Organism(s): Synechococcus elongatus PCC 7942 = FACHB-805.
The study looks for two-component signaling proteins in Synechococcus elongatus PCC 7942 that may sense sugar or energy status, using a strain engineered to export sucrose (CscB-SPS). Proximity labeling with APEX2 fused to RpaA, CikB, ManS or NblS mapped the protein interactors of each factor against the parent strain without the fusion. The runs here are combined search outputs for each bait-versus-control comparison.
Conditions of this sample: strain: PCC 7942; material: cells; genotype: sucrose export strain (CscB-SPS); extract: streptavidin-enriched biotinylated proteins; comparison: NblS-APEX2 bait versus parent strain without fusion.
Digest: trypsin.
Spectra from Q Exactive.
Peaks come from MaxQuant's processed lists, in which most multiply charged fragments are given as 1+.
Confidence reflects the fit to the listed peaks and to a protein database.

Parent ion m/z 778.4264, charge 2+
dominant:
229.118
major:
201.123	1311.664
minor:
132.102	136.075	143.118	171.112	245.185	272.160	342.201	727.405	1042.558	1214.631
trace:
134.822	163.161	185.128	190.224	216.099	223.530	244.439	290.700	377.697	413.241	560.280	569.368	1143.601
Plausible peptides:
  VELATGRPNTNTGLL | confident, 99%
Chemical formula: C66H114N20O23; Error: +1.1 ppm; Cleavages seen: 7 of 14; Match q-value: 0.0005; From protein: Phycobilisome 7.8 kDa linker polypeptide, allophycocyanin-associated, core (apcC, P06114); Position in protein: 53-67; Taxon: Synechococcus sp.; Measured neutral mass: 1554.838 Da; Stretches of unproven order: V1-E2, G6-R7, P8-G13
Fragment matches: 229.118: b2, 201.123: a2, 1311.664: b13, 342.201: b3, 245.185: y2, 727.405: b7, 143.118: int GL-CO, 171.112: int GL, 132.102: y1, 1042.558: y10, 1214.631: y12, 272.160: int TGL, 185.128: int LA, 1143.601: y11, 216.099: int NT, 413.241: b4